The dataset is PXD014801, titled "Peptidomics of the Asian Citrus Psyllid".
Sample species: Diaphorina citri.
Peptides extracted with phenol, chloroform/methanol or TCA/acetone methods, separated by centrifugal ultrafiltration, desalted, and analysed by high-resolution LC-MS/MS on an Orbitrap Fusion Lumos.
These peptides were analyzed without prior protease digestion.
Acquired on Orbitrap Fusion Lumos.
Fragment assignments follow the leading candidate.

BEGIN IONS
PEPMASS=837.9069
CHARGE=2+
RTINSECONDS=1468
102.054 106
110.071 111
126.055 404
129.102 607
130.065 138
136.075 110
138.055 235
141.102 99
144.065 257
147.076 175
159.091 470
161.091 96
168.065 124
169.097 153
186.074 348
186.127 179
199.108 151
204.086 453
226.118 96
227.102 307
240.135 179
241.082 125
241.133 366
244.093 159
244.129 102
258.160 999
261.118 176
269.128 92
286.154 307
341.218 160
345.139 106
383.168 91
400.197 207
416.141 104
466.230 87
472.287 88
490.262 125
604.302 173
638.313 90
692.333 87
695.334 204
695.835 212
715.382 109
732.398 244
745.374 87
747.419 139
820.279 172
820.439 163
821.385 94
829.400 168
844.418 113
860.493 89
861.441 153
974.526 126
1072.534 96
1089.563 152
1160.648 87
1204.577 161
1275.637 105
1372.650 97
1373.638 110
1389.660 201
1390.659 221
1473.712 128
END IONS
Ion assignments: y1 +Q at 147.08; y2 +N at 261.12; y4 +KT at 490.26; y5 +N at 604.30; y6 +K at 732.40; y7 +E at 861.44; y8 +L at 974.53; y10 +DD at 1204.58; y11++ +A at 638.31; y12 +N at 1389.66; y12++ at 695.33; b2 +WV at 286.15; b3 +N at 400.20; y2-NH3 at 244.09; y3-NH3 at 345.14; y7-NH3 at 844.42; y9-NH3 at 1072.53; b3-NH3 at 383.17; a2 at 258.16; precursor-NH3++ at 829.40; internal-NADD at 416.14; internal-KNKT at 472.29; E immonium at 102.05; W immonium at 159.09; y12++ isotope at 695.84; y12 isotope at 1390.66
Putative peptide: WVNADDLEKNKTNQ
Estimated probability: 99%
Alternatives: none close
Mods: none; Theoretical neutral mass: 1673.8009 Da; Explained intensity: 44%; Backbone bonds with an ion: 10 of 13; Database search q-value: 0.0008; Species: Diaphorina citri; Order not shown by the fragments: W1-V2, K11-T12